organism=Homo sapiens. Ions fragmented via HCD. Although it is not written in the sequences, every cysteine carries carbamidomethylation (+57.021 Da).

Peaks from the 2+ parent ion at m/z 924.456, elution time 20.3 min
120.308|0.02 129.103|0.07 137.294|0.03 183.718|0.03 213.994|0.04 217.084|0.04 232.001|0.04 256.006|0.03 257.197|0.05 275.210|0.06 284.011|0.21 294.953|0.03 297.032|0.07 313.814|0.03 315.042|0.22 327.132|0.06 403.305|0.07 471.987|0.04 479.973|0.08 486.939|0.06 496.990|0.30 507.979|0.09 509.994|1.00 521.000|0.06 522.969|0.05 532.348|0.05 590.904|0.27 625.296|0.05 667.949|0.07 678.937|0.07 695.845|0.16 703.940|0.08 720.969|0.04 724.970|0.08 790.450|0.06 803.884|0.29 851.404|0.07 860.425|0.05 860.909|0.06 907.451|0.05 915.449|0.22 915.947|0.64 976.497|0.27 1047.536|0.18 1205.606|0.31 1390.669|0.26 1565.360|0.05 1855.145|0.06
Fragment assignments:
precursor-NH3^2 915.947
y11 1205.606
y15^2 803.884
y8 976.497
precursor-H2O^2 915.449
y9 1047.536
y13^2 695.845
y1-H2O 129.103
y3 403.305
b17^2 851.404
y2 275.210
y16^2 860.425
b7-H2O 625.296
y2-H2O 257.197
y4 532.348
internal SE 217.084
Candidate: AGISEGQGTAGEEEEKKK
Probability: 99%
Matched intensity: 42%
Backbone bonds with an ion: 10 of 17
Source protein: Density-regulated protein (DENR, O43583)
Position in protein: 78-95
Measured neutral mass: 1846.897 Da
Residues the ladder does not order: A1-G2, S4-E5, G6-Q7, G8-T9, G11-E14